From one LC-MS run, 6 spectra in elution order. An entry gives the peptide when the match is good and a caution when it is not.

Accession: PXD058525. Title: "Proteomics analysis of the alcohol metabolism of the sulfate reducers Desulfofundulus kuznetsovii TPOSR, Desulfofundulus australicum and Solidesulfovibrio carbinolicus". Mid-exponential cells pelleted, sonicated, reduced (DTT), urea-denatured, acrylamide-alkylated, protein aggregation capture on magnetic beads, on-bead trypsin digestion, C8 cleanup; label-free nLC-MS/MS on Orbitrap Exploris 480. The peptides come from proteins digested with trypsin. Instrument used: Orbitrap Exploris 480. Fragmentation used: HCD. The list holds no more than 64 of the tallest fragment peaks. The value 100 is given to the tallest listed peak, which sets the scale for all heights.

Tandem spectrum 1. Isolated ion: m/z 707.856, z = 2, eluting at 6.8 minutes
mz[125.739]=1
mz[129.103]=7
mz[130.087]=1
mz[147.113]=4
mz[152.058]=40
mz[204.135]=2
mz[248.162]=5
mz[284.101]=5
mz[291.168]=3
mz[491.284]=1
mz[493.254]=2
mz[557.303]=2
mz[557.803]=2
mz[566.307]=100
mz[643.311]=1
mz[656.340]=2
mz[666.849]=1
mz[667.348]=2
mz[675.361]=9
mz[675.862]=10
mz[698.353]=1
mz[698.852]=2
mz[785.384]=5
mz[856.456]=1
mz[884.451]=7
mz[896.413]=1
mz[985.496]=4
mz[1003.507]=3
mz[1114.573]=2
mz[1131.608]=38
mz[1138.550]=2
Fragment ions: {"y1": 147.113, "y2": 204.135, "y3": 291.168, "y5": 491.284, "y8": 896.413, "y10": 1138.550, "y11++": 643.311, "y1-H2O": 129.103, "y1-NH3": 130.087, "precursor-CH4SO++": 675.361, "precursor-H2O++": 698.353, "precursor-NH3++": 698.852, "precursor-CH4SO++ 13C": 675.862}
Peptide matches:
1) KFNKEM[Oxidation]ESLSGK as its M+1 isotope [0.90]

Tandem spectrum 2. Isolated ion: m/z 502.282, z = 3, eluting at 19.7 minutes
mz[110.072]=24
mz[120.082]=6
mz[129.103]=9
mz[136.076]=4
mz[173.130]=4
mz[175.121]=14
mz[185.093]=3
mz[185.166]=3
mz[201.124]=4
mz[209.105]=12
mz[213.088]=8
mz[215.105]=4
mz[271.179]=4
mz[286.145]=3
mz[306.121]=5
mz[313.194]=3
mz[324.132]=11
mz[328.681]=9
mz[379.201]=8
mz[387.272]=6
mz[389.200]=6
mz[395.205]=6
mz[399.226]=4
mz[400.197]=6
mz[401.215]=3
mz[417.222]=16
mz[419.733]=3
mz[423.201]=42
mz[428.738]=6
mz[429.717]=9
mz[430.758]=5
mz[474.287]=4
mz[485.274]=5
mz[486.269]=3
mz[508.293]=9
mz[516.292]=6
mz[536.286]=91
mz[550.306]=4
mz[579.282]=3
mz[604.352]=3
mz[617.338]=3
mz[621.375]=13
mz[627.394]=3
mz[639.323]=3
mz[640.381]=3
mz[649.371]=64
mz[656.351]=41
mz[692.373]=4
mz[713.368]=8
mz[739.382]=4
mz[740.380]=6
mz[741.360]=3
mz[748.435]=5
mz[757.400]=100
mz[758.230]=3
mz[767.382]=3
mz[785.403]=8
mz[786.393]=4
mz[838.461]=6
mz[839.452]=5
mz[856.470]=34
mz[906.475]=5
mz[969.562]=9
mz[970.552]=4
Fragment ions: {"y1": 175.121, "y3": 417.222, "y4": 516.292, "y6": 656.351, "y6++": 328.681, "y7": 757.400, "y7++": 379.201, "y8": 856.470, "y8++": 428.738, "y9": 969.562, "b2": 209.105, "b3": 324.132, "b4": 423.201, "b5": 536.286, "b6": 649.371, "b7": 748.435, "y3-NH3": 400.197, "y6-NH3": 639.323, "y7-H2O": 739.382, "y7-NH3": 740.380, "y8-H2O": 838.461, "y8-H2O++": 419.733, "b3-H2O": 306.121, "b10-H2O++": 486.269, "a4": 395.205, "a5": 508.293, "a6": 621.375, "internal-VT-CO": 173.130, "internal-VT": 201.124, "internal-DV": 215.105, "internal-ADVL": 399.226, "imm H": 110.072}
Peptide matches:
1) HADVLLVTGT[Dehydrated]VNQR [0.70]

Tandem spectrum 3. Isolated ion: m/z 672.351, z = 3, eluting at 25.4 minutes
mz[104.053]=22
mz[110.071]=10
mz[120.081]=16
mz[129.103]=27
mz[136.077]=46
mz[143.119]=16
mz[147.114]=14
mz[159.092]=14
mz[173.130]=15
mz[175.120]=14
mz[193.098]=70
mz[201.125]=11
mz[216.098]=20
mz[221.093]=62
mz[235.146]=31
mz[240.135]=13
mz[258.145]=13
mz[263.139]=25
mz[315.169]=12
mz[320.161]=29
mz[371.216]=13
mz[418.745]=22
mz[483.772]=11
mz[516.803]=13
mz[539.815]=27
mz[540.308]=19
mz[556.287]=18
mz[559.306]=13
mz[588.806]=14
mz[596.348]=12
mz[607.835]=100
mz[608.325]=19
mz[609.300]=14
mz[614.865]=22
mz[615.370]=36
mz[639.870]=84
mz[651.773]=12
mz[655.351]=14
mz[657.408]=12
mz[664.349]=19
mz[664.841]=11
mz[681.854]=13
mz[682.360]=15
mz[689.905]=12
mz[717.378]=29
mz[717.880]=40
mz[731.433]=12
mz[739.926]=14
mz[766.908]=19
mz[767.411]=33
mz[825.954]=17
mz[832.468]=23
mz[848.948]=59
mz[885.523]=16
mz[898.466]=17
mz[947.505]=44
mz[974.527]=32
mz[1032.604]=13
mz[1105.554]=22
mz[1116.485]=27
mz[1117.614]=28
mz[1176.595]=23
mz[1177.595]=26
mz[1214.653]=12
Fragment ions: {"y1": 147.114, "y6": 731.433, "y9": 974.527, "y10": 1105.554, "y11": 1176.595, "y11++": 588.806, "y13++": 681.854, "y14++": 717.378, "y15++": 766.908, "b2": 221.093, "b3": 320.161, "y1-H2O": 129.103, "a2": 193.098, "internal-VAS-H2O": 240.135, "internal-VAS": 258.145, "internal-ADK": 315.169, "imm M": 104.053, "imm Y": 136.077, "y13++ 13C": 682.360, "y14++ 13C": 717.880, "y15++ 13C": 767.411, "y11 13C": 1177.595}
Peptide matches:
1) GYVYVASVAMGADKNQTLK [0.99]

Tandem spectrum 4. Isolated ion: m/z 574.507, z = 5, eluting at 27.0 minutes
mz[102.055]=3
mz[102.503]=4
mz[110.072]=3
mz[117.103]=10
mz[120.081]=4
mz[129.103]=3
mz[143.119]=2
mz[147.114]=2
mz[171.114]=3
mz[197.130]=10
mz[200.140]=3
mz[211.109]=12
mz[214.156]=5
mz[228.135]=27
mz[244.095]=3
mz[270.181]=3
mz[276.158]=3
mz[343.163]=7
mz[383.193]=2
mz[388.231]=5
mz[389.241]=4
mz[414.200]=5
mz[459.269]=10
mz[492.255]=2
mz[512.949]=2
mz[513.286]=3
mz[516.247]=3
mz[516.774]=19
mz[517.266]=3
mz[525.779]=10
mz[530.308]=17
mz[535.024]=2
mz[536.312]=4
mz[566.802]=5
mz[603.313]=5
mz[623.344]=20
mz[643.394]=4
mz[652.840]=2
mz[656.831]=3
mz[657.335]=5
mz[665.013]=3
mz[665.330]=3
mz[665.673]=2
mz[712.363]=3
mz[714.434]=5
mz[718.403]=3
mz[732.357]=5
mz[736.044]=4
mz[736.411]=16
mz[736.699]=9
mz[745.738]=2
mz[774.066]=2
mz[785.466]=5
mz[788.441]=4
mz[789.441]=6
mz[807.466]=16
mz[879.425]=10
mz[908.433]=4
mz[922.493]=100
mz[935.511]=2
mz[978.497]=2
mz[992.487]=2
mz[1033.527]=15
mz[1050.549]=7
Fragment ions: {"y3": 388.231, "y4": 459.269, "y5": 530.308, "y6": 643.394, "y7": 714.434, "y8": 785.466, "y14++": 718.403, "y15+++": 512.949, "y5-NH3": 513.286, "b11-H2O++": 656.831, "b11-NH3++": 657.335, "a2": 214.156, "imm E": 102.055, "imm H": 110.072, "imm F": 120.081}
Peptide matches:
1) QIEDFELARLDTKEGQHAAAIAANVR as its M+2 isotope [0.90]

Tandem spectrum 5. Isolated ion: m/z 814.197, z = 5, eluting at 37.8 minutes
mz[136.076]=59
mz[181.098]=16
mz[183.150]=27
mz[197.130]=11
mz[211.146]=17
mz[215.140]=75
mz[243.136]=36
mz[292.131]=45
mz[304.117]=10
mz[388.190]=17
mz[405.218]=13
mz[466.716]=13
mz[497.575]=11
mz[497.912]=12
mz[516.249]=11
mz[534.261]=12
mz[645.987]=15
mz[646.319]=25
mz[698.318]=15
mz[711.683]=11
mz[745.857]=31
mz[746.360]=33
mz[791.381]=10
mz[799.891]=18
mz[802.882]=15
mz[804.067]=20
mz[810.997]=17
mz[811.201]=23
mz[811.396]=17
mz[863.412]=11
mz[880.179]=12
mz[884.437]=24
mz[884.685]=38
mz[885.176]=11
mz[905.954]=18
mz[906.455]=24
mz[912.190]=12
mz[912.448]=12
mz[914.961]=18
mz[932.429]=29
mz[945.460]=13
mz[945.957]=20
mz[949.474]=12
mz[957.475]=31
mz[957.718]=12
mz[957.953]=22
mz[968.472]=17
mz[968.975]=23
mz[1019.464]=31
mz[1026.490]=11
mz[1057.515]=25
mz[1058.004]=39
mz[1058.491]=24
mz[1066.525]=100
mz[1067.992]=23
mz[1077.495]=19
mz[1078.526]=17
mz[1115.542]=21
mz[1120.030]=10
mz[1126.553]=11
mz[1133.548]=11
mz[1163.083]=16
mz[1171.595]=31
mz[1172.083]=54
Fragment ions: none made
Peptide matches: no reliable match

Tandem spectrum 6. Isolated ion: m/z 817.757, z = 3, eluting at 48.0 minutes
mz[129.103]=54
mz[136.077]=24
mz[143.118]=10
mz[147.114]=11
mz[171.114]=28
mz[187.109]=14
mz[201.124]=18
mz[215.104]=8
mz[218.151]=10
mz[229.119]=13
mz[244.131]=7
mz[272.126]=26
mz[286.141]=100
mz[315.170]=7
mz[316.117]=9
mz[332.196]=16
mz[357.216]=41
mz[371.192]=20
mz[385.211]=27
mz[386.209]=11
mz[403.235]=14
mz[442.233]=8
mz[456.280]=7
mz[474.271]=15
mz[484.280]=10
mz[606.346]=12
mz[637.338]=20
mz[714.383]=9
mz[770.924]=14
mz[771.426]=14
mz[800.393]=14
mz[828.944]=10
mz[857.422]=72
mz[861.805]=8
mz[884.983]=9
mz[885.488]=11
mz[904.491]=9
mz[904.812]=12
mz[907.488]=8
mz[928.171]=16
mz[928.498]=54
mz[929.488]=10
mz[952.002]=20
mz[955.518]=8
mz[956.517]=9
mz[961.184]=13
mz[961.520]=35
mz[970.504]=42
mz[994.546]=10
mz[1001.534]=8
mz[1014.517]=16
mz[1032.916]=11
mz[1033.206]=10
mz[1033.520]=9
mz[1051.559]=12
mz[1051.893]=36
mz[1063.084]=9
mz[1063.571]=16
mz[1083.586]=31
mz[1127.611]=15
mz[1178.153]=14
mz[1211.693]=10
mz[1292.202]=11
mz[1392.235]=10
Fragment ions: {"y1": 147.114, "y17++": 952.002, "y18++": 1001.534, "b2": 229.119, "b3": 286.141, "y1-H2O": 129.103, "a2": 201.124, "imm Y": 136.077}
Peptide matches:
1) DLGYVGFDEPFAHLLTQGMVIK as its M+1 isotope [0.55]